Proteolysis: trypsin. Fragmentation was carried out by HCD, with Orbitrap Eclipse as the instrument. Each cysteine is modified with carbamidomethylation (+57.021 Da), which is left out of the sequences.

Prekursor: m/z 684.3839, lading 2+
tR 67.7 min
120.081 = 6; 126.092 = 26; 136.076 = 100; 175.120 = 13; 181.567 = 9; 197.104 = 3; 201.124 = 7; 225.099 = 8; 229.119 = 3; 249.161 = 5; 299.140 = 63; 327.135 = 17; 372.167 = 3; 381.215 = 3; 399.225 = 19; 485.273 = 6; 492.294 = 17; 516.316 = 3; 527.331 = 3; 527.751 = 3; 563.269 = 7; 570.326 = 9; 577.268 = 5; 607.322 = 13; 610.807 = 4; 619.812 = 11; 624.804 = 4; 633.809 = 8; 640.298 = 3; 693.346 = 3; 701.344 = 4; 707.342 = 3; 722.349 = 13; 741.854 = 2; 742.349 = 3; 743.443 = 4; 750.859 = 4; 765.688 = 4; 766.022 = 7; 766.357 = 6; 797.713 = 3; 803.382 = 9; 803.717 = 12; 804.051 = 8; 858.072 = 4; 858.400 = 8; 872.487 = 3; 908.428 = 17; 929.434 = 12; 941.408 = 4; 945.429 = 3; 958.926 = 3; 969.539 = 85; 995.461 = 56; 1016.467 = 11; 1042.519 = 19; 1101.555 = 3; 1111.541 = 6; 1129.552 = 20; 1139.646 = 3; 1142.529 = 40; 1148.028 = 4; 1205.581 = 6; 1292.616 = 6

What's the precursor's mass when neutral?
Subtract 1.00728 from the m/z and multiply the result by 2: 1366.753 Da.

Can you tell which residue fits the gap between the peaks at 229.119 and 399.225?
Spacing 170.106 -> lysine (K) with acetylation, residue mass 170.106.

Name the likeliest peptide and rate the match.
1. DLK(ac)PENILLDR	99%

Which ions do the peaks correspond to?
175.12 is y1 | 516.32 is y4 | 743.44 is y6 | 872.49 is y7 | 969.54 is y8 | 485.27 is y8²⁺ | 1139.65 is y9 | 570.33 is y9²⁺ | 229.12 is b2 | 399.23 is b3 | 381.22 is b3-H2O | 201.12 is a2 | 126.09 is imm(K(ac)-NH3)

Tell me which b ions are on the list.
b2 and b3.

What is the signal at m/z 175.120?
m/z 175.120 corresponds to y1, i.e. the last residue (R), charge 1+.